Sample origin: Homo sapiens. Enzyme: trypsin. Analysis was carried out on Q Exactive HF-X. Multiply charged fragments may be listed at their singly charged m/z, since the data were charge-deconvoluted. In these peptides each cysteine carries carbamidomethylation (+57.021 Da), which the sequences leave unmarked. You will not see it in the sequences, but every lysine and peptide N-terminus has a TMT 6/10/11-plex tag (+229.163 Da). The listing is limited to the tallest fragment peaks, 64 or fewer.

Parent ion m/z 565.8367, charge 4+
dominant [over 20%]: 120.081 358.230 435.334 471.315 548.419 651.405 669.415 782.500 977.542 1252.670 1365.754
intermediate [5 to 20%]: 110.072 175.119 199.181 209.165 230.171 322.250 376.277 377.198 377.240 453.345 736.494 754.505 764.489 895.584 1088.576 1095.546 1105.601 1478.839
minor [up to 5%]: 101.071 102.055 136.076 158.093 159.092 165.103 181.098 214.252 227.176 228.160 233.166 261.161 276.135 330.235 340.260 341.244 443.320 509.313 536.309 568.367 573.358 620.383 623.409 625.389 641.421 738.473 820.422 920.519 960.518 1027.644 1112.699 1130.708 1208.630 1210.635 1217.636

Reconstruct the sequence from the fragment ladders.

A neutral mass of 2259.318 Da follows from the precursor at m/z 565.8367 with charge 4+.

y series, reading in from the C-terminus, initial value water plus a proton (19.018):
y1 175.119: +156.101 = R
y3 377.198: +202.079 = a gap, perhaps A + M, or T + T
y? 920.519: +543.321 = a gap, perhaps K(+229.16) + W
y? 977.542: +57.023 = G
y? 1105.601: +128.059 = Q
y? 1252.670: +147.069 = F
y? 1365.754: +113.084 = L/I
y? 1478.839: +113.085 = L/I
Gap between the last y ion and the whole peptide (MH+): 781.49 = a gap of unknown composition

b ladder as read from the N-terminus, with a proton (1.007) as the base:
b1 358.230: +357.223 = Q with the terminal +229.16
b2 471.315: +113.085 = L/I
b3 568.367: +97.052 = P
b4 669.415: +101.048 = T
b5 782.500: +113.085 = L/I
b6 895.584: +113.084 = L/I

Reading, N- to C-terminus: QLPTLLLFQG(543.321 Da)(202.079 Da)R (unresolved stretches are given as masses). Each L may be isoleucine.

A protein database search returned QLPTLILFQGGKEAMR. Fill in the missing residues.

GK[TMT6plex]E accounts for the 543.321 gap (calc. 543.322).
AM accounts for the 202.079 gap (calc. 202.078).
Whole peptide: calculated 2259.318 Da, measured 2259.318.

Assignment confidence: 99%
Ion assignments: {"101.071": "Q immonium", "102.055": "E immonium", "120.081": "F immonium", "158.093": "y1-NH3", "175.119": "y1", "199.181": "internal LI-CO", "227.176": "internal LI", "230.171": "intact tag", "233.166": "internal LF-CO", "261.161": "internal LF", "276.135": "internal FQ", "330.235": "a1", "340.260": "internal LIL", "358.230": "b1", "377.198": "y3", "443.320": "a2", "471.315": "b2", "568.367": "b3", "641.421": "a4", "651.405": "b4-H2O", "669.415": "b4", "754.505": "a5", "764.489": "b5-H2O", "782.500": "b5", "895.584": "b6", "920.519": "y6", "960.518": "y7-NH3", "977.542": "y7", "1088.576": "y8-NH3", "1105.601": "y8", "1252.670": "y9", "1365.754": "y10", "1478.839": "y11"}